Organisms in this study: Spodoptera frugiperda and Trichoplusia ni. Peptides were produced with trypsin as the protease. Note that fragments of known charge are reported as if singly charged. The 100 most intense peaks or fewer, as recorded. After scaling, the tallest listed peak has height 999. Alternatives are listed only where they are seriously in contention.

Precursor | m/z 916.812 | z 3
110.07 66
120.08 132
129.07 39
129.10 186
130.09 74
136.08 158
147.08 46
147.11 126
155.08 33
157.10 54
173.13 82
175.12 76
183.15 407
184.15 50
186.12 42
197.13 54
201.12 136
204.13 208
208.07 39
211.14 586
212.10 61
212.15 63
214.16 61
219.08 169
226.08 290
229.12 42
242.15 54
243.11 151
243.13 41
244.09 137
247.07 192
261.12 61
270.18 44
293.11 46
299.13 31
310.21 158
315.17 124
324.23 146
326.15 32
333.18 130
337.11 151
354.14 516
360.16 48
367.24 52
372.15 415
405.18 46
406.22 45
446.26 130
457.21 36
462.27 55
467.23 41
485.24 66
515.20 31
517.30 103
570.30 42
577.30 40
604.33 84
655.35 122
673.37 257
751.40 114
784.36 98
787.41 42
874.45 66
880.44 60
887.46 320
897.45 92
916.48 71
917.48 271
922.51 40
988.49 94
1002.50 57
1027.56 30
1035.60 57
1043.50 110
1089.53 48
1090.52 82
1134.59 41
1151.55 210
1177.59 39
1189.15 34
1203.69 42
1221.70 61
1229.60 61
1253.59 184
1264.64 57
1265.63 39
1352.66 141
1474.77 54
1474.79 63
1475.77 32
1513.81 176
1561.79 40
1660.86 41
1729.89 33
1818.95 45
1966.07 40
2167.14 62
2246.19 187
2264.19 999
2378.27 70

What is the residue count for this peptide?
25 residues long.

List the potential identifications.
ENQLPNSSLRPGILSVYEFSALEGK 0.99

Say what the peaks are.
120.08 is F immonium, 129.10 is y1-H2O, 130.09 is y1-NH3, 136.08 is Y immonium, 147.11 is y1, 155.08 is internal PG, 173.13 is internal SL-CO, 183.15 is internal LP-CO, 184.15 is internal LP-CO iso1, 186.12 is y2-H2O, 201.12 is internal SL, 204.13 is y2, 211.14 is internal LP, 212.10 is internal PN, 212.15 is internal LP iso1, 214.16 is internal QL-CO, 226.08 is b2-H2O, 242.15 is internal QL, 243.11 is internal NQ, 243.13 is internal LE, 244.09 is b2, 293.11 is internal YE, 299.13 is internal PNS, 315.17 is y3-H2O, 333.18 is y3, 354.14 is b3-H2O, 372.15 is b3, 446.26 is y4, 467.23 is b4-H2O, 485.24 is b4, 517.30 is y5, 570.30 is b10^2, 604.33 is y6, 655.35 is internal PNSSLR, 751.40 is y7, 880.44 is y8, 1043.50 is y9, 1189.15 is y22^2, 1229.60 is y11, 1264.64 is b23-NH3^2, 1966.07 is y18, 2167.14 is y20, 2246.19 is y21-H2O, 2264.19 is y21

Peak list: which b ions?
b2, b3, b4 and b10.